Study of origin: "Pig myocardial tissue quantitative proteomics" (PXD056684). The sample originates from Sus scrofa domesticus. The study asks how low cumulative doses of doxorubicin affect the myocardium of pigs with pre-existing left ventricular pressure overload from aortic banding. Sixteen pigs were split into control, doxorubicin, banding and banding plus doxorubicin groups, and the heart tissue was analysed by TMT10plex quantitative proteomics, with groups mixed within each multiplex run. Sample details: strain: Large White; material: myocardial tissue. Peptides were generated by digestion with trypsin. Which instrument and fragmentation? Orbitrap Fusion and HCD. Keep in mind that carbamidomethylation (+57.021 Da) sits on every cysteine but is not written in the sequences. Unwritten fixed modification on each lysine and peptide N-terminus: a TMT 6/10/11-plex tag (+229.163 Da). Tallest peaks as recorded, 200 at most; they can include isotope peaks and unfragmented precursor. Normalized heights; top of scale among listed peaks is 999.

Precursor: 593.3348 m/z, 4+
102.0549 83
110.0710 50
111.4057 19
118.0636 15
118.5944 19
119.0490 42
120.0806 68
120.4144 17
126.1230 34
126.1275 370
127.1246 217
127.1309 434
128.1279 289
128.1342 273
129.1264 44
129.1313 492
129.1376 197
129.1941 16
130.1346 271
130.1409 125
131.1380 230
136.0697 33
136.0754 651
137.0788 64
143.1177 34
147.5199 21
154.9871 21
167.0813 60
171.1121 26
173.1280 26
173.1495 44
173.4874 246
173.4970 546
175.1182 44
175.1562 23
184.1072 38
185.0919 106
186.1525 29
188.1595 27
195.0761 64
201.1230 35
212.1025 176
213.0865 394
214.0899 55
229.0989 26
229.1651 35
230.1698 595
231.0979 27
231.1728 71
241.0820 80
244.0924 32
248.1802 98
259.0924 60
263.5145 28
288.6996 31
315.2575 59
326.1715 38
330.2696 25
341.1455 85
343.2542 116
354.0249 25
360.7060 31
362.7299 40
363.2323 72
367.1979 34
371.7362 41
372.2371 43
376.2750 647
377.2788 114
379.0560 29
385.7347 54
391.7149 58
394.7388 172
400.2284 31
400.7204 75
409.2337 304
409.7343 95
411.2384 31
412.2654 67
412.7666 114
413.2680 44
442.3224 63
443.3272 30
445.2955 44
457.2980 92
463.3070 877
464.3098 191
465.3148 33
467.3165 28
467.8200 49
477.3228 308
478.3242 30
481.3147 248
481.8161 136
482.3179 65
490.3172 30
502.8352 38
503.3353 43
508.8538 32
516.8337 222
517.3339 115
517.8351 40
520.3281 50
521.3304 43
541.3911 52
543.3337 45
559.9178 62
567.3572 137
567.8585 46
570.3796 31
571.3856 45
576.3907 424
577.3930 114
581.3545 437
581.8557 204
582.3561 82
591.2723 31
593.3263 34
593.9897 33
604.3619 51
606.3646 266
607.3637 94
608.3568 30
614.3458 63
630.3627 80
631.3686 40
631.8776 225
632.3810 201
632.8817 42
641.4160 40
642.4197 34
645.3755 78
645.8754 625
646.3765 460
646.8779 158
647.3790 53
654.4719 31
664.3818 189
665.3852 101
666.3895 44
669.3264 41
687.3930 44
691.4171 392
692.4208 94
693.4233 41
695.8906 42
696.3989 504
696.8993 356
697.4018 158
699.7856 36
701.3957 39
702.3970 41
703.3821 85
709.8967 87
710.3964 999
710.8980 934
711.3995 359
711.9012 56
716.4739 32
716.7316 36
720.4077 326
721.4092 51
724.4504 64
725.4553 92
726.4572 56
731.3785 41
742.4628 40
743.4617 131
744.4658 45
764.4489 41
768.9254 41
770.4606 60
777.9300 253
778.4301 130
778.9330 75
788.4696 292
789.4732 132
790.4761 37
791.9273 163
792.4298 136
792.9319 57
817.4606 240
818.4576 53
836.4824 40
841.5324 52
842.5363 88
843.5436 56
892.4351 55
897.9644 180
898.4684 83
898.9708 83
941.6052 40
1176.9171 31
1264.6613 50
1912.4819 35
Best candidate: LNFKAEEEYPDLSK
Posterior probability: 99%
Modified residues: only the fixed ones
Intensity explained: 62%
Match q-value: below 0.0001
Protein: Creatine kinase M-type (CKM, Q5XLD3)
Residues: 12-25
Species: Sus scrofa
Stretches of unproven order: none
Ion assignments:
* 376.2750 = y1
* 463.3070 = y2
* 576.3907 = y3
* 288.6996 = y3++
* 691.4171 = y4
* 788.4696 = y5
* 394.7388 = y5++
* 343.2542 = b1
* 457.2980 = b2
* 604.3619 = b3
* 481.3147 = b4++
* 516.8337 = b5++
* 581.3545 = b6++
* 645.8754 = b7++
* 710.3964 = b8++
* 791.9273 = b9++
* 897.9644 = b11++
* 445.2955 = y2-H2O
* 770.4606 = y5-H2O
* 385.7347 = y5-H2O++
* 701.3957 = b8-H2O++
* 315.2575 = a1
* 173.1280 = internal LS-CO
* 185.0919 = internal PD-CO
* 201.1230 = internal LS
* 213.0865 = internal PD
* 231.0979 = internal EE-CO
* 241.0820 = internal EE-H2O
* 259.0924 = internal EE
* 326.1715 = internal PDL
* 102.0549 = E immonium
* 120.0806 = F immonium
* 136.0754 = Y immonium
* 230.1698 = cleaved tag
* 126.1230 = reporter ion
* 126.1275 = reporter ion
* 127.1246 = reporter ion
* 127.1309 = reporter ion
* 128.1279 = reporter ion
* 128.1342 = reporter ion
* 129.1264 = reporter ion
* 129.1313 = reporter ion
* 129.1376 = reporter ion
* 130.1346 = reporter ion
* 130.1409 = reporter ion
* 131.1380 = reporter ion
* 137.0788 = Y immonium isotope
* 214.0899 = internal PD isotope
* 231.1728 = cleaved tag isotope
* 377.2788 = y1 isotope
* 464.3098 = y2 isotope
* 465.3148 = y2 2nd isotope
* 481.8161 = b4++ isotope
* 482.3179 = b4++ 2nd isotope
* 517.3339 = b5++ isotope
* 517.8351 = b5++ 2nd isotope
* 577.3930 = y3 isotope
* 581.8557 = b6++ isotope
* 582.3561 = b6++ 2nd isotope
* 646.3765 = b7++ isotope
* 646.8779 = b7++ 2nd isotope
* 647.3790 = b7++ 3rd isotope
* 692.4208 = y4 isotope
* 693.4233 = y4 2nd isotope
* 710.8980 = b8++ isotope
* 711.3995 = b8++ 2nd isotope
* 711.9012 = b8++ 3rd isotope
* 789.4732 = y5 isotope
* 790.4761 = y5 2nd isotope
* 792.4298 = b9++ isotope
* 792.9319 = b9++ 2nd isotope
* 898.4684 = b11++ isotope
* 898.9708 = b11++ 2nd isotope
Likely co-fragmented peptide: VLQATVVAVGSGSK [z=3] - b2 442.3224, y3 520.3281, b3 570.3796, y4 607.3637, b4 641.4160, y5 664.3818, b5 742.4628, b6 841.5324